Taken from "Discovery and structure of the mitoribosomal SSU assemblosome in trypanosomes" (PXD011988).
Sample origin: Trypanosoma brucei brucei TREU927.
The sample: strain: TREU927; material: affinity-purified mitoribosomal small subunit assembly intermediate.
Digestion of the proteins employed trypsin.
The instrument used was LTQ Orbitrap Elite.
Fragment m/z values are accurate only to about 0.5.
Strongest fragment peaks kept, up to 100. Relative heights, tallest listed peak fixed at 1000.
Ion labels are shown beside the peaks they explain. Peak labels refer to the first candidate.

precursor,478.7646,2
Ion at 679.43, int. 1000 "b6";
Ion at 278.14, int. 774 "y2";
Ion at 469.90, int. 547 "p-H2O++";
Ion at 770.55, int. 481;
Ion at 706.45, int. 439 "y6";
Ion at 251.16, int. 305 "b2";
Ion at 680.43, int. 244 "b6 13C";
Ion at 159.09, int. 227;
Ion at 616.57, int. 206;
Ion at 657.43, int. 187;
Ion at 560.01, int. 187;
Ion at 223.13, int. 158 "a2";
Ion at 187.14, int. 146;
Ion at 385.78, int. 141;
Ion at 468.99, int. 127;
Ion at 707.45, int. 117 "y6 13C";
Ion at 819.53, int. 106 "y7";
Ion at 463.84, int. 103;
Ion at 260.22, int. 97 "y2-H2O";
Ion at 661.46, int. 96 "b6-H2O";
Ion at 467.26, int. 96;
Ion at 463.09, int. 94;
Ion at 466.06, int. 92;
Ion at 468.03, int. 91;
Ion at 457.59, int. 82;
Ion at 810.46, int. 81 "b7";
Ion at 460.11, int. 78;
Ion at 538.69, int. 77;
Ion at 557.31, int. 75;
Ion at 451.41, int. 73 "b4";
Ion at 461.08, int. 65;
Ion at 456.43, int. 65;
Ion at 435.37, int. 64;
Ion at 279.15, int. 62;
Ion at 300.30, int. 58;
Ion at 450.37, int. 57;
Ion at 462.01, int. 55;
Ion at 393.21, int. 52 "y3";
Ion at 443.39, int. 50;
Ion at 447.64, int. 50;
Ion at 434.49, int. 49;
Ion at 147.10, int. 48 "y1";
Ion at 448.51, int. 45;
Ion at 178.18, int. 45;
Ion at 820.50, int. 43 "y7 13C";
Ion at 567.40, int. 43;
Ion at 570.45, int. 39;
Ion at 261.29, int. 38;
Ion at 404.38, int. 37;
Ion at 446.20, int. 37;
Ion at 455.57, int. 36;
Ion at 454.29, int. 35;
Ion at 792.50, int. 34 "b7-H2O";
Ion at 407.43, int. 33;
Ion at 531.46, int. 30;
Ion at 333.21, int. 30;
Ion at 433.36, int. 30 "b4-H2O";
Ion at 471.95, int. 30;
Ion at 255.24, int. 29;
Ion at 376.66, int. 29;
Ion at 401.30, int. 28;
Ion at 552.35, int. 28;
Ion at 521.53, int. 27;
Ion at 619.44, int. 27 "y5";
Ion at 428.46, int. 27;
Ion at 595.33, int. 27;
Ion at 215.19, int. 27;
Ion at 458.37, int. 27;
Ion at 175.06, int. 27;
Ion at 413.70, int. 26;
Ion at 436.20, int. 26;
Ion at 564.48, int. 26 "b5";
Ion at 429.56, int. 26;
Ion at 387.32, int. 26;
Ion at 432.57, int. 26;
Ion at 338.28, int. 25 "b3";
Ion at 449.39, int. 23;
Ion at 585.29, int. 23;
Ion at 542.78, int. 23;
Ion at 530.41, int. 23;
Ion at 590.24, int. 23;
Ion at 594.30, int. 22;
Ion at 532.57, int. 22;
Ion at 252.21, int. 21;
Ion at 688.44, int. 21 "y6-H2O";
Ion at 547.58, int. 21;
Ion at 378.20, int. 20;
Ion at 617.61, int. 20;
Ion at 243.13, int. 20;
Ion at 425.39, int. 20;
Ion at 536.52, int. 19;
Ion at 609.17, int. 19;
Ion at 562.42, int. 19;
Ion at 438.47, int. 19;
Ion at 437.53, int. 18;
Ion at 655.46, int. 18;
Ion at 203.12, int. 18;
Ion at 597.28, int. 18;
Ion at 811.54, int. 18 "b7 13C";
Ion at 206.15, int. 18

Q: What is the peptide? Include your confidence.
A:
- HLSLLDMK, 99%